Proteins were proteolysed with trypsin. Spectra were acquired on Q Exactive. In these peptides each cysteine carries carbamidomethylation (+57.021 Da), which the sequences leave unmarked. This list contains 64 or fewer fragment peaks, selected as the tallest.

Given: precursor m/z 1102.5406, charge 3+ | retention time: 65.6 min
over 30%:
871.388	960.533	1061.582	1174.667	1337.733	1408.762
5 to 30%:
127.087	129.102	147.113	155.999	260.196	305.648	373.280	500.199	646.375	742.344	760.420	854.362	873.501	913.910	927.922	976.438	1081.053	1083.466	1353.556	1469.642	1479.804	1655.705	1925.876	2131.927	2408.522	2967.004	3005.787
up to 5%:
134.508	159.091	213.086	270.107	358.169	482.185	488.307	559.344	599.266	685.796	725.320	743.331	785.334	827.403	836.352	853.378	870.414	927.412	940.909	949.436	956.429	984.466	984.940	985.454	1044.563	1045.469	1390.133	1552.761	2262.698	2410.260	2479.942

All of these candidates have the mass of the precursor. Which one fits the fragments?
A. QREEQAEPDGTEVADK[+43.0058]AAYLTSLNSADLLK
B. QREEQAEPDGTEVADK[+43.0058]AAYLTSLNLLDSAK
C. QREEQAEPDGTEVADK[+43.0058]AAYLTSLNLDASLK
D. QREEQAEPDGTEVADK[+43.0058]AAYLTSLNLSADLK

A

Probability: 90%
Peak assignments: 1061.582 [y10]; 871.388 [b7]; 1174.667 [y11]; 960.533 [y9]; 1337.733 [y12]; 1408.762 [y13]; 854.362 [b7-NH3]; 760.420 [y7]; 1479.804 [y14]; 873.501 [y8]; 1655.705 [b15]; 1083.466 [b9]; 646.375 [y6]; 742.344 [b6]; 260.196 [y2]; 129.102 [y1-H2O]; 2131.927 [b19]; 147.113 [y1]; 1469.642 [b13]; 976.438 [b18-NH3^2+]; 1353.556 [b12-NH3]; 913.910 [b16^2+]; 500.199 [int PDGTE]; 373.280 [y3]; 940.909 [b17-NH3^2+]; 725.320 [b6-NH3]; 685.796 [b12^2+]; 358.169 [int ADK[+43.0058]]; 853.378 [b7-H2O]; 270.107 [int PDG]; 949.436 [b17^2+]; 984.940 [b18^2+]; 1044.563 [y10-NH3]; 599.266 [int PDGTEV]; 559.344 [y5]; 213.086 [int PD]; 488.307 [y4]